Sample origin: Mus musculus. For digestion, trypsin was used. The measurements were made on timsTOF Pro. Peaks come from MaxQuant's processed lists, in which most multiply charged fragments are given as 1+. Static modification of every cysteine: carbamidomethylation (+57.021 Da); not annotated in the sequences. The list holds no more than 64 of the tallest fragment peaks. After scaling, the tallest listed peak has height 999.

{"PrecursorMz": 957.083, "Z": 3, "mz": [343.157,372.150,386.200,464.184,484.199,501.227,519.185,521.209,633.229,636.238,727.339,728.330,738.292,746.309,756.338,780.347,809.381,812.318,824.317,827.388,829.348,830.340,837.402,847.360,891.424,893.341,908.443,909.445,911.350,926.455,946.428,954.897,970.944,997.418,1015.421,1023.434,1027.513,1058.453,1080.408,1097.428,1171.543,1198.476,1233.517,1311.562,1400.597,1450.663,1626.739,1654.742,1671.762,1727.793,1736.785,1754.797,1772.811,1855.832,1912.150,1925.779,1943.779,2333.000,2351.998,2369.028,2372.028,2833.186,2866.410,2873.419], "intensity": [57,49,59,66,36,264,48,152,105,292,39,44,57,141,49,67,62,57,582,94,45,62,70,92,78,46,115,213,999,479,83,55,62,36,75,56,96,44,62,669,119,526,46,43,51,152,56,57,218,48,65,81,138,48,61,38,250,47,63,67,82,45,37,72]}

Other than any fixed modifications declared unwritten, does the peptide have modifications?
Yes, this peptide carries deamidation on N21.

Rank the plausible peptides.
1) ASLNDPQTVTCQENLTWSSTN[Deamidated]GCER (confidence 99%)

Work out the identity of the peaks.
911.350 → y8
1097.428 → y9
824.317 → y7
1198.476 → y10
926.455 → b9
636.238 → y5
501.227 → b5
1943.779 → y16
1671.762 → b15
521.209 → y4
1772.811 → b16
908.443 → b9-H2O
1027.513 → b10
827.388 → b8
1754.797 → b16-H2O
2369.028 → y20
464.184 → y3
2351.998 → y20-NH3
809.381 → b8-H2O
1080.408 → y9-NH3
386.200 → b4
1654.742 → b15-NH3
343.157 → internal LND
372.150 → internal QEN
519.185 → internal TCQE
893.341 → y8-H2O
1233.517 → y21-H2O++
1311.562 → y11
1925.779 → y16-H2O
484.199 → b5-NH3

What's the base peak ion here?
The peak at m/z 911.350 belongs to y8, i.e. the last 8 residues (SSTNGCER), charge 1+.

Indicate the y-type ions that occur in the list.
y3, y4, y5, y7, y8, y9, y10, y11, y16 and y20.

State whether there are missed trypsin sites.
No, none.